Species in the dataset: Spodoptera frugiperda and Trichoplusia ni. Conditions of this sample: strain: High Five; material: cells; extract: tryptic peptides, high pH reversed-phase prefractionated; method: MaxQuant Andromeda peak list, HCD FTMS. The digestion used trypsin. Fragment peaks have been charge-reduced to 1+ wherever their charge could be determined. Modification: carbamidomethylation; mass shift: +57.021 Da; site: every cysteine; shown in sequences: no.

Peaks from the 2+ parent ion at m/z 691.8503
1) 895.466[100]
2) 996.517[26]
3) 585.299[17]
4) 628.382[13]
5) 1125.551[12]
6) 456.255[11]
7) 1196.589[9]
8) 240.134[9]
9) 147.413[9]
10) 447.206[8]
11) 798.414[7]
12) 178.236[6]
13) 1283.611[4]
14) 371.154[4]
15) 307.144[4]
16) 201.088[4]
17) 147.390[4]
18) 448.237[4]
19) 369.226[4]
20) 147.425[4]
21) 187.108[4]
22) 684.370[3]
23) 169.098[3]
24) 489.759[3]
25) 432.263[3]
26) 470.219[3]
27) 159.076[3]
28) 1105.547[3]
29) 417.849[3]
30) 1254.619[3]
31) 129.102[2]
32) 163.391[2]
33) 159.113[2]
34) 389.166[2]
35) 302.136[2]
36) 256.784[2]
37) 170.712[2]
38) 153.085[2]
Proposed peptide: VSAETPNVESPPR, 0.99
Mods: none | Formula: C58H95N17O22 | Intensity explained: 76% | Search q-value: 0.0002 | Observed mass: 1381.686 Da
Fragment matches: 159.076: internal SA, 159.113: a2+, 169.098: b2-H2O+, 187.108: b2+, 201.088: internal AE, 240.134: b3-H2O+, 302.136: internal AET, 369.226: y3+, 389.166: internal SAET, 448.237: y8++, 456.255: y4+, 470.219: b5-H2O+, 489.759: y9-H2O++, 585.299: b6+, 684.370: y6+, 798.414: b8+, 895.466: y8+, 996.517: y9+, 1125.551: y10+, 1196.589: y11+, 1283.611: y12+